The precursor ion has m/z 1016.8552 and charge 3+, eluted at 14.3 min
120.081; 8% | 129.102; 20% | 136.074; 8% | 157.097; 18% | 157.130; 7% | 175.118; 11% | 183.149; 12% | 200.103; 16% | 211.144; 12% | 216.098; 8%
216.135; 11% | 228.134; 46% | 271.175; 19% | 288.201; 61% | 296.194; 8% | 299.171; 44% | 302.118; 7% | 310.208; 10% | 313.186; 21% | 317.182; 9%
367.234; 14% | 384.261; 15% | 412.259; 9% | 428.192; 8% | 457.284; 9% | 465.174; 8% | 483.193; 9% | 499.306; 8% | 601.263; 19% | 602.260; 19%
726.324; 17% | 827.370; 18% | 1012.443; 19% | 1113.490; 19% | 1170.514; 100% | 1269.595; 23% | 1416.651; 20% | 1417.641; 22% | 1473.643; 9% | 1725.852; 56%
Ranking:
1. VGAAISMTYITSKPIVFVGTGQTYC(cam)DLR (prob. 99%)
PTMs: carbamidomethylation on C25; Molecular formula: C136H218N34O41S2; Monoisotopic mass: 3047.5460 Da; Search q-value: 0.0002
Assignments: 120.081 is imm F, 129.102 is a2, 136.074 is imm Y, 157.097 is b2, 175.118 is y1, 183.149 is int PI-CO, 200.103 is int GAA, 211.144 is int PI, 216.098 is int GTG, 216.135 is int SK, 228.134 is b3, 271.175 is y2-NH3, 288.201 is y2, 299.171 is b4, 313.186 is int SKP, 317.182 is int TSK, 384.261 is a5, 412.259 is b5, 483.193 is int SMTY, 726.324 is y5, 827.370 is y6, 1012.443 is y8, 1113.490 is y9, 1170.514 is y10, 1269.595 is y11, 1416.651 is y12, 1725.852 is y15

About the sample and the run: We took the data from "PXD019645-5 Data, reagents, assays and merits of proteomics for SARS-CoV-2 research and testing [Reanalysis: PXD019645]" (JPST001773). Proteins were cut into peptides with trypsin. Acquisition instrument: Orbitrap Fusion Lumos.